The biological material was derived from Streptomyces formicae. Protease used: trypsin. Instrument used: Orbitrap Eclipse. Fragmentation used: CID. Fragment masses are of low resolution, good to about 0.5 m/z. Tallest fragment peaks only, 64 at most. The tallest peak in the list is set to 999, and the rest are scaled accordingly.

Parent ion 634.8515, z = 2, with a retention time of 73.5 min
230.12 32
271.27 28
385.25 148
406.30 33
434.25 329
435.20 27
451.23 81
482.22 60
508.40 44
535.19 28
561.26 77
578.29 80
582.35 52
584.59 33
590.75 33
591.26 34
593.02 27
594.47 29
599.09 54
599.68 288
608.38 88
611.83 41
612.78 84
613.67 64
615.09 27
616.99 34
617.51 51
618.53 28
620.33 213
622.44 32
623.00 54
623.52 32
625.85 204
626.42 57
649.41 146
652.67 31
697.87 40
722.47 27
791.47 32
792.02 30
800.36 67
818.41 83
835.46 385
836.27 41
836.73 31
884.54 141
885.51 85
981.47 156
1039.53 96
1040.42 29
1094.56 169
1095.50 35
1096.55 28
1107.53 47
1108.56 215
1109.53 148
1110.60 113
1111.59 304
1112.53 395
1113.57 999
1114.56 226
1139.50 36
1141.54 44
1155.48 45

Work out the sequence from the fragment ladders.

The precursor is at m/z 634.8515, its charge is 2+, and its neutral mass is 1267.688 Da.

y series, read from the C-terminus, starting from water plus a proton (19.018):
y? 451.23: +432.21 = a mass that would fit K(+304.21)
y? 649.41: +198.18 = a gap that may be P + T, or V + V (this step gives no order)
y? 835.46: +186.05 = W
MH+ - last y ion: 433.24 = E with the terminal +304.21

Reading from the N-terminal end, the b series starts at a proton (1.007):
b1 434.25: +433.24 = E with the terminal +304.21
b2 620.33: +186.08 = W
b4 818.41: +198.08 = a gap that may be P + T, or V + V (this step gives no order)
b5 981.47: +163.06 = Y
b6 1094.56: +113.09 = L/I
Step from the final b ion to the whole peptide (MH+ - H2O): 156.13 = R

From these steps alone: [+304.2071]-EW[198.08 Da]YLR. Mass does not tell L from I, so L stands for either.

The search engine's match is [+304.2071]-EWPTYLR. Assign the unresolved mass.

198.08: PT, 198.100 by calculation
Calculated mass 1267.689 Da; observed 1267.688 Da.

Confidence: 0.99
Assigned peaks: a1 406.30 | b1 434.25 | b1+i 435.20 | y3 451.23 | y4-NH3 535.19 | b2 620.33 | prec-H2O^2 625.85 | y5 649.41 | b4-H2O 800.36 | b4 818.41 | y6 835.46 | y6+i 836.27 | b5 981.47 | b6 1094.56 | b6+i 1095.50